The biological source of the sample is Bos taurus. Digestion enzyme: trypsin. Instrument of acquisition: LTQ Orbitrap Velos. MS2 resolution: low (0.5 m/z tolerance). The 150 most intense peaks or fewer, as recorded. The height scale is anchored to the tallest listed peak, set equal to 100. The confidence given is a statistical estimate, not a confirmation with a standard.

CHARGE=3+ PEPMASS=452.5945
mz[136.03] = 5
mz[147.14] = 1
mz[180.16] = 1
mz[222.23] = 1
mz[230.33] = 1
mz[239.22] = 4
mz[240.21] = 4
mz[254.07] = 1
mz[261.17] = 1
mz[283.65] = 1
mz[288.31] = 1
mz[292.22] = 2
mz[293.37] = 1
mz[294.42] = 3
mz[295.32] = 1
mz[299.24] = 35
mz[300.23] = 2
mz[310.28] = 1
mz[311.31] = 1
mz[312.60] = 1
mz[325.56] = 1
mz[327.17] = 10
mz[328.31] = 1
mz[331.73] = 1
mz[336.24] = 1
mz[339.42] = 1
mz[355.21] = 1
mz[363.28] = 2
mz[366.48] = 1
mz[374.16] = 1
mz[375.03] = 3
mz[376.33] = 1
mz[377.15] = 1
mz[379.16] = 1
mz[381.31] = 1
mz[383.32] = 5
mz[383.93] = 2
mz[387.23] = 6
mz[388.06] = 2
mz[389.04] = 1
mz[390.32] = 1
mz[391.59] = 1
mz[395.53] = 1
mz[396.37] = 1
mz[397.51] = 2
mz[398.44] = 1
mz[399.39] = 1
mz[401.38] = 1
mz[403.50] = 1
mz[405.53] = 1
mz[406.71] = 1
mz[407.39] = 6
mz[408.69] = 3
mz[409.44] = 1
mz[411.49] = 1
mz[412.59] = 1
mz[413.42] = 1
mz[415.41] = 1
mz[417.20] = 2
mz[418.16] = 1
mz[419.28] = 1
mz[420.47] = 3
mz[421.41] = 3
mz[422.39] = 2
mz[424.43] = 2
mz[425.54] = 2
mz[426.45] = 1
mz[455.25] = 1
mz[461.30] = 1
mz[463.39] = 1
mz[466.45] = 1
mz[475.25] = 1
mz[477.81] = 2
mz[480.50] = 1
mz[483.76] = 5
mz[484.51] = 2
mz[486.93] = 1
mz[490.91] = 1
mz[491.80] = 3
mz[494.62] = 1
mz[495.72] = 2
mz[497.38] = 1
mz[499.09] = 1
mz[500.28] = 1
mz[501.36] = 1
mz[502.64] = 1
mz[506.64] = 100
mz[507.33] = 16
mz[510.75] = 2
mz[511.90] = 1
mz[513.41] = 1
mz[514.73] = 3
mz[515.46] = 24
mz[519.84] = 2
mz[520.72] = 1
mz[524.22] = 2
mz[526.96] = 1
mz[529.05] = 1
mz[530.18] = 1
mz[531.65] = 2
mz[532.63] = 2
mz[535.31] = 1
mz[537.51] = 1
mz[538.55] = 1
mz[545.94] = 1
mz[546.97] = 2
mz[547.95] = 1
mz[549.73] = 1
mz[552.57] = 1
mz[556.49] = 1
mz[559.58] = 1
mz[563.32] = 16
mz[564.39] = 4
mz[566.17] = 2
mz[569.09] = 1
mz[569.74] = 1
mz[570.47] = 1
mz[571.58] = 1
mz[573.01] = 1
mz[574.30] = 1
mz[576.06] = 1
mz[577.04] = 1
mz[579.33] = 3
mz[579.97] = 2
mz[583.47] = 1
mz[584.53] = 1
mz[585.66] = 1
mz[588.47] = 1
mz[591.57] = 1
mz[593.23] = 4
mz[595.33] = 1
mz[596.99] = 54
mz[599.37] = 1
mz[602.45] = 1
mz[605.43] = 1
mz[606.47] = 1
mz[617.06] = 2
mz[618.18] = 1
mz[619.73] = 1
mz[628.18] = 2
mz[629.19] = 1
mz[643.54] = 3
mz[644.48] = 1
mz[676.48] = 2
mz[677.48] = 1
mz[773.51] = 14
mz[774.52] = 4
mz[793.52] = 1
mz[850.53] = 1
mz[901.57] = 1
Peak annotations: b4++ 292.22 | y2+ 294.42 | a2+ 299.24 | b2+ 327.17 | y7++ 387.23 | b6++ 397.51 | y3+ 407.39 | y4+ 506.64 | y9++ 515.46 | y5+ 563.32 | y5+ isotope 564.39 | y10++ 596.99 | y6+ 676.48 | y6+ isotope 677.48 | y7+ 773.51 | y7+ isotope 774.52
Peptide call: YYQKPIGVLFK
Reliability: firm, 99%
Molecular formula: C68H102N14O15
Theoretical neutral mass: 1354.7649 Da
Share of listed intensity explained: 59%
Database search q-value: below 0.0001
Precursor neutral mass: 1354.762 Da
Residues the ladder does not order: Q3-K4, F10-K11